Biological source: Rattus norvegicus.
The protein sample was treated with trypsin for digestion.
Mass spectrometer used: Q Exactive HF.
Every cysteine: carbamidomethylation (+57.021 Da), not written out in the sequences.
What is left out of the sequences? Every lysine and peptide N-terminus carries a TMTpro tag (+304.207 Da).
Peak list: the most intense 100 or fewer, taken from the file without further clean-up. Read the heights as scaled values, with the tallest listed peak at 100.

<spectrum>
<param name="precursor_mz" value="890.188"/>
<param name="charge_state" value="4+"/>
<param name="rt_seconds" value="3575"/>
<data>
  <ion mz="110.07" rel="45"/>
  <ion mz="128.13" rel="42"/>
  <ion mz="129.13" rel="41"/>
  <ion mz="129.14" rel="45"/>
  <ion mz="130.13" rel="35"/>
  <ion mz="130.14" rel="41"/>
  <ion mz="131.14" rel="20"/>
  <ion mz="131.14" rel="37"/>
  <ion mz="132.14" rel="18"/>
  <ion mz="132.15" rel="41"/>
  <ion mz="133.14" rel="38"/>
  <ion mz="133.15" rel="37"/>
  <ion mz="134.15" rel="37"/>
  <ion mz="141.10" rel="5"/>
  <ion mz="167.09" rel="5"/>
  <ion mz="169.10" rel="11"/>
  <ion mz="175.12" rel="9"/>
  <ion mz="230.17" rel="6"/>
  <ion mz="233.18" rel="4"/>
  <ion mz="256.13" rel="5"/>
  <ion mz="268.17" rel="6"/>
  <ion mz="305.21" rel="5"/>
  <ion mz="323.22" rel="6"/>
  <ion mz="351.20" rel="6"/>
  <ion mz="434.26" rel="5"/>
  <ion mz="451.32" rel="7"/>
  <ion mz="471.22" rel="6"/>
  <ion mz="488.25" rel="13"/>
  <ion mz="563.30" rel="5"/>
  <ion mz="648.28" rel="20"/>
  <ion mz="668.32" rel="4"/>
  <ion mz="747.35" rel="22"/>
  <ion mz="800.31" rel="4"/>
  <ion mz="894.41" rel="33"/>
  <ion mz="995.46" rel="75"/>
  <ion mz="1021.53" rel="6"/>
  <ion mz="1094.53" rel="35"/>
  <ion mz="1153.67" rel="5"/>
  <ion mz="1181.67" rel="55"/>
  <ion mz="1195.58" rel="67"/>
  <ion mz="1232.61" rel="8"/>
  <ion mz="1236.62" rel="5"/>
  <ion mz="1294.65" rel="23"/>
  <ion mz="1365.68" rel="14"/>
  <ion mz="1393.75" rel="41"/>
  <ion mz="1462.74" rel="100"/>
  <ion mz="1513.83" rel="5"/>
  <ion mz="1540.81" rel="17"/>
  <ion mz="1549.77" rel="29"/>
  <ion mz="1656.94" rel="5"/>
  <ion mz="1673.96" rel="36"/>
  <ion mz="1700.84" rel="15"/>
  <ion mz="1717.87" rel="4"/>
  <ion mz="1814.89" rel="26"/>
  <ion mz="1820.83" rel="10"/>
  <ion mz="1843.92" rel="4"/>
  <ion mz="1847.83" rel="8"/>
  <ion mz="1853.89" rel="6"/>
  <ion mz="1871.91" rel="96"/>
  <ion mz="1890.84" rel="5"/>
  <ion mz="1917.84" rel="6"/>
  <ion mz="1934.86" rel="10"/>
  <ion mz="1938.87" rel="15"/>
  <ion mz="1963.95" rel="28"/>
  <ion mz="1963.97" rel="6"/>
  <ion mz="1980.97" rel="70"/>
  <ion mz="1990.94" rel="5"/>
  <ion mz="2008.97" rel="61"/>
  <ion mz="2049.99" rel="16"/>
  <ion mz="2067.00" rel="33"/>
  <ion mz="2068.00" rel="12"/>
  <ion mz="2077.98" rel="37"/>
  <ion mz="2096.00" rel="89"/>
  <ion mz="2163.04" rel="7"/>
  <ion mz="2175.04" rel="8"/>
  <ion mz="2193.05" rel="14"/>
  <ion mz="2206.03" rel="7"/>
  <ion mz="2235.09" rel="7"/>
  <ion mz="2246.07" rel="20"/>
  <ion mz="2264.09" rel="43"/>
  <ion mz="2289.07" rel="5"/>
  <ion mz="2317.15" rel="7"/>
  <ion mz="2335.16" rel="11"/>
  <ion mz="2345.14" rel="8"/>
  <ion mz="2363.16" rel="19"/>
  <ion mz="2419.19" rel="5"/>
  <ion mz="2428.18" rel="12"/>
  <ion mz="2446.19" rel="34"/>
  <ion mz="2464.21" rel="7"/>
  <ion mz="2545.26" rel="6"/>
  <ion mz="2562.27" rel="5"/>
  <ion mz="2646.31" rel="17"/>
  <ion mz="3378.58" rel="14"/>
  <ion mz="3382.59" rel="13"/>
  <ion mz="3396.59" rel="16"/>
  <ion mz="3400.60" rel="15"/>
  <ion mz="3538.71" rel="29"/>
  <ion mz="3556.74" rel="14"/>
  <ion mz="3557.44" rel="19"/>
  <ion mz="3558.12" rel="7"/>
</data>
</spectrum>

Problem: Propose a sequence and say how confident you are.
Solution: EEGEKPDFCNGHSPAVTVTFVCPSER (99%)

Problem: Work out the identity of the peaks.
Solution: immonium H at 110.07; tag reporter at 128.13; tag reporter at 129.13; tag reporter at 129.14; tag reporter at 130.13; tag reporter at 130.14; tag reporter at 131.14; tag reporter at 131.14; tag reporter at 132.14; tag reporter at 132.15; tag reporter at 133.14; tag reporter at 133.15; tag reporter at 134.15; internal-PA-CO at 141.10; internal-PA at 169.10; y1 at 175.12; internal-SPA at 256.13; internal-PAV at 268.17; cleaved tag at 305.21; b1 at 434.26; y4-NH3 at 471.22; y4 at 488.25; b2 at 563.30; y5 at 648.28; y6 at 747.35; y7 at 894.41; y8 at 995.46; y9 at 1094.53; a5 at 1153.67; b5 at 1181.67; y10 at 1195.58; b17^2 at 1232.61; y11 at 1294.65; y12 at 1365.68; b7 at 1393.75; y13 at 1462.74; b8 at 1540.81; y14 at 1549.77; b9 at 1700.84; b10 at 1814.89; a11 at 1843.92; b11-H2O at 1853.89; b11 at 1871.91; a12 at 1980.97; b12-H2O at 1990.94; b12 at 2008.97; a13 at 2068.00; b13-H2O at 2077.98; b13 at 2096.00; b14-H2O at 2175.04; b14 at 2193.05; b15-H2O at 2246.07; b15 at 2264.09; a16 at 2335.16; b16-H2O at 2345.14; b16 at 2363.16; b17-H2O at 2446.19; b17 at 2464.21; b18-H2O at 2545.26; b19-H2O at 2646.31